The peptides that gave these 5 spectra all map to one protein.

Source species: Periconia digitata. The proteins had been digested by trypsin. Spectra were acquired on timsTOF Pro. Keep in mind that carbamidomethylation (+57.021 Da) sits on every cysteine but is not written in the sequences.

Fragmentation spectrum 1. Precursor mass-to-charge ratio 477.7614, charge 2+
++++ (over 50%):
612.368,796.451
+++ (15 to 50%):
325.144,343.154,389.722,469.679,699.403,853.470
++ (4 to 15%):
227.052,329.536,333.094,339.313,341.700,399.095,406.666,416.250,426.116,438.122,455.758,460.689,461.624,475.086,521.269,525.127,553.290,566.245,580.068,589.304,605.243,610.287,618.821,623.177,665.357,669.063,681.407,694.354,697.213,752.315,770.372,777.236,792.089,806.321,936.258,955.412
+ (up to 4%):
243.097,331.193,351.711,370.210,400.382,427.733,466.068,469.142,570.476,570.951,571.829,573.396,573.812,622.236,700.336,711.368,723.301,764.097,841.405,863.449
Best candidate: TGPSPVATPK
Match probability: 99%
Lower-ranked matches: none
Annotated peaks: {"416.25": "y4", "612.37": "y6", "699.40": "y7", "796.45": "y8", "853.47": "y9", "711.37": "b8", "389.72": "y8-H2O 2+", "521.27": "b6-H2O"}

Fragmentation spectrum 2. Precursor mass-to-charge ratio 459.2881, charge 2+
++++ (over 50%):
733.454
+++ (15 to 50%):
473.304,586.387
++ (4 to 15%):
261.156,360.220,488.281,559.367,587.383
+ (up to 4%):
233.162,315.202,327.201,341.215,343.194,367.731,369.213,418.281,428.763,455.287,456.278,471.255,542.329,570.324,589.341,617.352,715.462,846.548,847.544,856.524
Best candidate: ALFIINVK
Match probability: 99%
Lower-ranked matches: none
Annotated peaks: {"360.22": "y3", "473.30": "y4", "586.39": "y5", "733.45": "y6", "343.19": "y3-NH3", "456.28": "y4-NH3", "233.16": "internal LF-CO", "261.16": "internal LF", "327.20": "internal INV", "341.22": "internal IIN", "488.28": "internal FIIN"}

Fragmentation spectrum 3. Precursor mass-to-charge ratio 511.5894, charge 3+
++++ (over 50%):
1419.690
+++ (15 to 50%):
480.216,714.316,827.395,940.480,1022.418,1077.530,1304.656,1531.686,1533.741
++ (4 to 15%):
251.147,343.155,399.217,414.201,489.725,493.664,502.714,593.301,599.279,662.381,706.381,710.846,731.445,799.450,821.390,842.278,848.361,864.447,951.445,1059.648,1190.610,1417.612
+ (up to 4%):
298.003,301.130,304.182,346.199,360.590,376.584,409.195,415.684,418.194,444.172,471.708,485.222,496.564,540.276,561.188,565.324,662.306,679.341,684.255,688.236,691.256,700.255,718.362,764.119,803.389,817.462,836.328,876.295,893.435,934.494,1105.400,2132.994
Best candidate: IDNLHIIDEAHSR
Match probability: 99%
Lower-ranked matches: none
Annotated peaks: {"399.22": "y3", "599.28": "y5", "714.32": "y6", "827.40": "y7", "414.20": "y7 2+", "940.48": "y8", "1077.53": "y9", "1190.61": "y10", "1304.66": "y11", "1419.69": "y12", "343.16": "b3", "593.30": "b5", "706.38": "b6", "934.49": "b8", "251.15": "internal LH", "480.22": "internal DNLH"}

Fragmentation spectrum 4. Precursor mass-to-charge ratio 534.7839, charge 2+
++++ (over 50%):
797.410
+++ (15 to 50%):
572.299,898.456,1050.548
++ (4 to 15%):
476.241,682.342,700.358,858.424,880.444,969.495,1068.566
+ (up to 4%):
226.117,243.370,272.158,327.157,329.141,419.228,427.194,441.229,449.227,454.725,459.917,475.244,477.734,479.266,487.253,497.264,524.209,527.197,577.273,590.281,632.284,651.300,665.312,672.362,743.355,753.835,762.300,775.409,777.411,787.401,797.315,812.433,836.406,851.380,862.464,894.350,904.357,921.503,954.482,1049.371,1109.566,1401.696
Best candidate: VATPQPGAAEK
Match probability: 99%
Lower-ranked matches: none
Annotated peaks: {"475.24": "y5", "572.30": "y6", "700.36": "y7", "797.41": "y8", "898.46": "y9", "969.50": "y10", "272.16": "b3", "497.26": "b5", "682.34": "y7-H2O", "880.44": "y9-H2O", "476.24": "y10-H2O 2+", "775.41": "b9-H2O", "1068.57": "prec", "226.12": "internal PQ", "329.14": "internal GAAE"}

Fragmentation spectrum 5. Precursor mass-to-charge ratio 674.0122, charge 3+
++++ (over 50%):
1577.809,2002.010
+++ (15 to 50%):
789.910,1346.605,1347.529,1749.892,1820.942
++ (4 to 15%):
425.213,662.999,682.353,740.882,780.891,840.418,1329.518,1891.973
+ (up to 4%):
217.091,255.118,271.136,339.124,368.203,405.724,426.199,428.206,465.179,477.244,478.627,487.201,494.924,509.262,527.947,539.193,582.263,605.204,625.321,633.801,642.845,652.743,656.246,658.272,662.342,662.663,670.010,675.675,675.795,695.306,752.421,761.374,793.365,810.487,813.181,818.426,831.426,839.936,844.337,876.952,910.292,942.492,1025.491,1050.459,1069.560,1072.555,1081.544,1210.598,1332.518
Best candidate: QAAATPPVSQQMKPNQPAR
Match probability: 99%
Lower-ranked matches: none
Annotated peaks: {"682.35": "y6", "405.72": "y7 2+", "1069.56": "y9", "740.88": "y13 2+", "1577.81": "y14", "839.94": "y15 2+", "1749.89": "y16", "1820.94": "y17", "1891.97": "y18", "271.14": "b3", "1210.60": "b12", "780.89": "y14-NH3 2+", "831.43": "y15-NH3 2+", "425.21": "b5-H2O", "426.20": "b5-NH3"}

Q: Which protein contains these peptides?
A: DUF2433 domain-containing protein (PDIGIT_LOCUS5062, A0A9W4XHE6).

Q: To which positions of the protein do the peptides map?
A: IDNLHIIDEAHSR (175-187), QAAATPPVSQQMKPNQPAR (461-479), TGPSPVATPK (480-489), VATPQPGAAEK (494-504), ALFIINVK (537-544).

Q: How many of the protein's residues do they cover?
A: That is 61 of 709 residues, so 9%.